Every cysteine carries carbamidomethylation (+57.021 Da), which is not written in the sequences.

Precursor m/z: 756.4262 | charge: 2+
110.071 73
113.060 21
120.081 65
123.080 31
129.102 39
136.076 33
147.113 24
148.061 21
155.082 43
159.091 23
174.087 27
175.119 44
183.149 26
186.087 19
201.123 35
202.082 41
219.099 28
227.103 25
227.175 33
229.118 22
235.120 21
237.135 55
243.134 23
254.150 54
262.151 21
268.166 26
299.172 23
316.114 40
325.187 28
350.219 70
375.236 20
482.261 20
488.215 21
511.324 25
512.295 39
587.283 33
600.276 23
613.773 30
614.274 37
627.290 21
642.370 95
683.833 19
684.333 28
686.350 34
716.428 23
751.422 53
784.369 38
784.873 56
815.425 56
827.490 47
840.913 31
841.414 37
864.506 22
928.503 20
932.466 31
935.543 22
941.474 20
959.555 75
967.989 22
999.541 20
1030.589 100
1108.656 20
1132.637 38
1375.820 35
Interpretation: LDPGVAGSVLSVLER
Chance of being right: 90%
PTMs: none; Error: +1.5 ppm; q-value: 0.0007; Taxon: Streptomyces albidoflavus; Measured neutral mass: 1510.838 Da; Order not shown by the fragments: L1-D2, P3-V5, G7-V9, L10-E14
Fragment ions: 1030.589 (y10) | 642.370 (y13++) | 959.555 (y9) | 175.119 (y1) | 201.123 (a2) | 716.428 (y6) | 229.118 (b2) | 482.261 (b5)
Probably mixed in: NSLDSVSDRDHVLELLSAAAIGM[+15.9949]VHLSR [z=4] - 202.082 (b2) | 262.151 (y2) | 375.236 (y3) | 512.295 (y4) | 928.503 (y8) | 999.541 (y9)

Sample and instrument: The proteins were cleaved with trypsin. How were the spectra acquired? On Orbitrap Exploris 480, using HCD.